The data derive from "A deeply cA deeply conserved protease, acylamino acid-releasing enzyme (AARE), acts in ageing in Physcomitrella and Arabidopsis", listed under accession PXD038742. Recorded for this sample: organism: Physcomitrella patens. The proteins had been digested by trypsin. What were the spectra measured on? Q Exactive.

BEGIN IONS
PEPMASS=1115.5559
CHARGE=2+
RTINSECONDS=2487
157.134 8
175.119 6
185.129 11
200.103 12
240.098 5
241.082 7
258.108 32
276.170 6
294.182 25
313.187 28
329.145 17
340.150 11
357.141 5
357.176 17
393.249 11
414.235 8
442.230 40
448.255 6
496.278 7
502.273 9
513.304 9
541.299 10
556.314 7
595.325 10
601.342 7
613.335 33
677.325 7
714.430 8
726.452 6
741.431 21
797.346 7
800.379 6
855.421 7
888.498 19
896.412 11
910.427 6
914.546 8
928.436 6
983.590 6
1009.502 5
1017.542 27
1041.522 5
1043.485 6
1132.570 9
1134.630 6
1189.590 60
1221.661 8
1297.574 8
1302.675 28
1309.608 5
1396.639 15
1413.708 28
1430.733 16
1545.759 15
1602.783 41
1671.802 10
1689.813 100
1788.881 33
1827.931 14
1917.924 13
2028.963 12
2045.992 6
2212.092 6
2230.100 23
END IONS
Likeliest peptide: LAQEVSGDQLGDEFKGYVFK
Conf.: 99%
Runners-up: none in contention
PTMs: none; Formula: C101H152N24O33; Calculated monoisotopic mass: 2229.0954 Da; Error: +0.8 ppm; Intensity explained: 80%; Backbone bonds with an ion: 17 of 19; Observed mass: 2229.097 Da; Order not shown by the fragments: L1-A2, F19-K20
Peak labels:
- 294.182: y2
- 393.249: y3
- 556.314: y4
- 613.335: y5
- 741.431: y6
- 888.498: y7
- 1017.542: y8
- 1132.570: y9
- 1189.590: y10
- 1302.675: y11
- 1430.733: y12
- 1545.759: y13
- 1602.783: y14
- 1689.813: y15
- 1788.881: y16
- 1917.924: y17
- 2045.992: y18
- 185.129: b2
- 313.187: b3
- 442.230: b4
- 541.299: b5
- 800.379: b8
- 928.436: b9
- 1041.522: b10
- 276.170: y2-H2O
- 1413.708: y12-NH3
- 1671.802: y15-H2O
- 2028.963: y18-NH3
- 910.427: b9-H2O
- 157.134: a2
- 414.235: a4
- 513.304: a5
- 2230.100: precursor
- 200.103: int AQ
- 240.098: int QE-H2O
- 258.108: int QE
- 329.145: int AQE
- 357.176: int QEV
- 448.255: int KGYV